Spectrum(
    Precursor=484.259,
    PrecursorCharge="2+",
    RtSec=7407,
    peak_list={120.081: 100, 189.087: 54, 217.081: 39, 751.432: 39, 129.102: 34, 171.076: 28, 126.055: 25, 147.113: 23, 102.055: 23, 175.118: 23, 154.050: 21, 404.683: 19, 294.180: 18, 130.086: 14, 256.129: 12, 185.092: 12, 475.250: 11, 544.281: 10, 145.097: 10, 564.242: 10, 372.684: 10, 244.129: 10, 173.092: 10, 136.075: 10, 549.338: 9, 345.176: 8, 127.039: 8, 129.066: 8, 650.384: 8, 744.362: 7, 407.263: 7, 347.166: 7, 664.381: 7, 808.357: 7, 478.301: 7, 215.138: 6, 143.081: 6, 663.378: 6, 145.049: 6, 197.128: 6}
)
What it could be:
* SETTAALFK, 99%
Modifications: none | Calculated mass: 966.5022 Da | Matched intensity: 64% | Cleavages seen: 7 of 8 | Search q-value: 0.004 | Measured neutral mass: 966.503 Da
Fragment matches: 102.055 is E immonium; 120.081 is F immonium; 129.102 is y1-H2O; 130.086 is y1-NH3; 143.081 is AA internal; 145.097 is TA-CO internal; 147.113 is y1; 173.092 is TA internal; 189.087 is a2; 217.081 is b2; 244.129 is TAA internal; 294.180 is y2; 345.176 is TTAA internal; 407.263 is y3; 475.250 is parent-H2O^2; 478.301 is y4; 549.338 is y5; 650.384 is y6; 751.432 is y7

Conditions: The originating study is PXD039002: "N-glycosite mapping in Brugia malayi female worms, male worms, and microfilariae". Species: Brugia malayi. Experimental condition: material: whole worms; time: adult male; treatment: PNGase F deglycosylation in 18O water; extract: total tryptic peptides (no enrichment). The enzyme used for digestion was trypsin. Acquisition was done on Q Exactive.